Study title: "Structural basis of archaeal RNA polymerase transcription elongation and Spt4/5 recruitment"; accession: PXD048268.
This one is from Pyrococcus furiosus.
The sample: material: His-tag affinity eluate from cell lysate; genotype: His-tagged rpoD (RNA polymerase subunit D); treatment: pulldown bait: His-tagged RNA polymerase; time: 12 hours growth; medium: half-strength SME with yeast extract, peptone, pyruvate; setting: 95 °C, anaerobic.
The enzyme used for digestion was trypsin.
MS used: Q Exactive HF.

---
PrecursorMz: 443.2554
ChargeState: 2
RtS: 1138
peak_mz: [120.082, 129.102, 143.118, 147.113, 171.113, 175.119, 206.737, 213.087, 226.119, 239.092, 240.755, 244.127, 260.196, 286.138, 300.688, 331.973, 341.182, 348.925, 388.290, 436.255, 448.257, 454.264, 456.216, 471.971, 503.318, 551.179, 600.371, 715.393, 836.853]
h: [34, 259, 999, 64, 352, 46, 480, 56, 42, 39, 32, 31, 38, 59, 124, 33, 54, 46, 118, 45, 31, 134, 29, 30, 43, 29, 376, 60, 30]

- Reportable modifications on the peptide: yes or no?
  No modification to report.

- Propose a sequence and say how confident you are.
  GLDPDKLK - almost certain

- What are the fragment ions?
    129.102 y1-H2O+
  143.118 a2+
  147.113 y1+
  171.113 b2+
  213.087 DP internal
  244.127 DK internal
  260.196 y2+
  286.138 b3+
  300.688 y5++
  341.182 PDK internal
  388.290 y3+
  454.264 PDKL internal
  503.318 y4+
  600.371 y5+
  715.393 y6+

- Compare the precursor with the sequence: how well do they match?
  The error is -0.5 ppm relative to the theoretical m/z of 443.2556.